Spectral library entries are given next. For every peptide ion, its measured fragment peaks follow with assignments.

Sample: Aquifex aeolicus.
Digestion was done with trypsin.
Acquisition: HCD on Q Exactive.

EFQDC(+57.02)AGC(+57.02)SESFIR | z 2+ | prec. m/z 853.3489
(175.118,27)(y1) (178.576,9)
(188.999,9) (217.316,8)
(228.135,16) (229.116,10)
(231.113,21) (244.092,10)(int. QD)
(249.124,18)(a2) (259.106,11)(b2-H2O)
(364.116,13) (387.167,27)(b3-H2O)
(502.196,19)(b4-H2O) (522.304,23)(y4)
(642.251,11) (706.290,20)(y12-H2O++)
(720.702,11) (738.384,34)(y6)
(898.409,26)(y7) (955.428,100)(y8)
(1026.466,50)(y9) (1186.500,34)(y10)
(1301.524,68)(y11) (1376.922,11)
Estimated confidence: confident, 99%

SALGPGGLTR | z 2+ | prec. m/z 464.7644
(155.081,4)(int. GP) (157.097,11)
(157.133,3)(int. AL-CO) (158.092,2)(y1-NH3)
(159.077,23)(b2) (171.113,8)(int. LG)
(175.119,11)(y1) (185.128,3)(int. AL)
(197.128,2)(int. LT-H2O) (198.087,3)
(199.108,3) (200.139,2)
(213.087,2) (215.139,2)(int. LT)
(216.097,2) (227.140,5)
(229.118,2) (241.082,2)
(247.107,2) (254.150,4)(b3-H2O)
(259.092,3) (265.117,2)
(270.144,3) (272.161,7)(b3)
(276.166,2)(y2) (284.161,2)
(286.140,2) (288.203,12)
(300.677,59)(y6++) (303.203,2)
(311.173,2)(b4-H2O) (329.186,17)(b4)
(361.026,2) (367.198,2)
(381.214,3) (382.208,3)
(385.728,3)(y8++) (399.242,4)
(413.213,6) (413.714,8)
(417.246,10) (446.274,5)(y4)
(455.758,2)(precursor-H2O++) (456.733,4)
(489.272,3) (503.294,21)(y5)
(516.313,15) (563.326,2)
(586.329,6) (600.347,60)(y6)
(627.339,3) (636.336,3)
(640.343,4)(y7-NH3) (645.358,17)
(657.368,100)(y7) (664.364,3)
(665.368,3) (703.361,2)
(728.365,3) (729.367,5)
(756.391,7) (770.452,26)(y8)
(774.400,36) (826.419,2)
Estimated confidence: confident, 99%

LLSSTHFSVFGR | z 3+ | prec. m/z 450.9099
(151.835,8) (157.133,8)
(171.112,8) (175.119,42)(y1)
(183.149,9) (185.164,14)
(187.144,12) (197.128,11)
(199.180,74)(a2) (201.124,8)(int. LS)
(215.139,9) (219.150,13)
(223.154,21) (227.175,15)(b2)
(232.140,8)(y2) (239.112,15)(int. TH)
(245.020,6) (251.150,20)
(258.108,7) (346.314,7)
(362.023,10) (379.206,11)(y3)
(386.189,8) (391.208,10)
(413.176,24)(int. SSTH) (425.223,44)(y7++)
(431.295,8) (456.296,11)
(475.746,18)(y8++) (476.242,8)
(478.284,10)(y4) (483.262,11)
(519.261,10)(y9++) (553.772,9)(y10-H2O++)
(560.241,16) (562.776,87)(y10++)
(565.309,72)(y5) (569.372,11)
(607.296,11) (610.316,12)(y11-H2O++)
(619.317,21)(y11++) (619.822,30)(y11++ iso1)
(684.400,11) (690.357,10)
(712.377,100)(y6) (729.471,11)
(797.487,9) (849.429,29)(y7)
Estimated confidence: confident, 99%

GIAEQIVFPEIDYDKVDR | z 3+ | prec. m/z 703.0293
(169.134,9) (171.077,10)
(171.113,28)(b2) (173.092,9)
(175.119,17)(y1) (185.165,11)
(187.144,25) (189.087,9)
(197.128,14) (201.087,20)
(213.087,17) (213.160,13)
(214.154,9)(a3) (215.139,16)
(219.149,12) (226.119,8)
(227.102,16) (242.150,28)(b3)
(244.093,8) (244.165,20)
(254.113,24) (258.108,12)
(261.155,19) (272.124,71)
(290.135,17) (326.171,9)
(329.146,20)(int. AEQ) (353.181,12)(b4-H2O)
(357.176,9) (371.191,11)(b4)
(374.241,10) (385.207,23)
(403.218,9) (442.227,9)(int. IAEQ)
(455.214,8)(int. PEID) (474.262,12)
(512.257,7)(y8++) (517.311,13)(y4)
(617.326,27) (625.306,100)(y10++)
(698.840,47)(y11++) (705.356,11)
(720.406,13) (721.407,18)
(730.410,38) (748.372,11)(y12++)
(795.401,14)(y6) (805.421,11)
(833.480,13) (834.493,17)
(843.498,18) (910.425,19)(y7)
(930.525,58) (949.361,9)
(1001.563,77) (1023.507,16)(y8)
(1114.646,15) (1152.556,9)(y9)
(1161.506,9) (1215.704,9)
(1216.704,9) (1249.606,71)(y10)
(1396.679,22)(y11) (1495.735,9)(y12)
Estimated confidence: confident, 99%